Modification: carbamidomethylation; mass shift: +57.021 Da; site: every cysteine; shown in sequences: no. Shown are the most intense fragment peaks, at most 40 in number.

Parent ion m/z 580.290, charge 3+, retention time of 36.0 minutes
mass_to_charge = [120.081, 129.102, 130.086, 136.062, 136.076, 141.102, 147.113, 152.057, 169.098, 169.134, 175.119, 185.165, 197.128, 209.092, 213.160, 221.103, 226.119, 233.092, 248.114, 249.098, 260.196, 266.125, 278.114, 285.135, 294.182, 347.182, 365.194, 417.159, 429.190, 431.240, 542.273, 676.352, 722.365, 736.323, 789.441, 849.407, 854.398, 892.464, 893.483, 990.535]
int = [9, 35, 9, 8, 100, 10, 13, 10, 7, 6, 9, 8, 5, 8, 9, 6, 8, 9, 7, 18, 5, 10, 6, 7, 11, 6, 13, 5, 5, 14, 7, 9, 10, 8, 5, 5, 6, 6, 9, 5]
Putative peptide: YNKPSQEGLYQHFK
Chance of being right: 0.90
Modifications: none | Formula: C80H115N21O23 | Theoretical neutral mass: 1737.8475 Da | Bond coverage: 6 of 13 | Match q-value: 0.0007 | Precursor neutral mass: 1737.848 Da
Assigned peaks: 147.113 [y1], 294.182 [y2], 431.240 [y3], 722.365 [y5], 892.464 [y7], 278.114 [b2], 129.102 [y1-H2O], 130.086 [y1-NH3], 542.273 [y4-NH3], 266.125 [internal QH], 285.135 [internal HF], 429.190 [internal YQH], 120.081 [imm(F)], 136.076 [imm(Y)]

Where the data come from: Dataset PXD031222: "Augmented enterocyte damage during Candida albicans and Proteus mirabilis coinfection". Species listed for the study: Candida albicans and Proteus mirabilis HI4320. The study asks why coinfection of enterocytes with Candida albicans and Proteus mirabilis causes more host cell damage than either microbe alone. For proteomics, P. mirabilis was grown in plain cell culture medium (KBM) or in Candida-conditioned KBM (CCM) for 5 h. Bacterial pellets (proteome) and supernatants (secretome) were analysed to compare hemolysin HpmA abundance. For digestion, trypsin was used. Acquired on Q Exactive HF.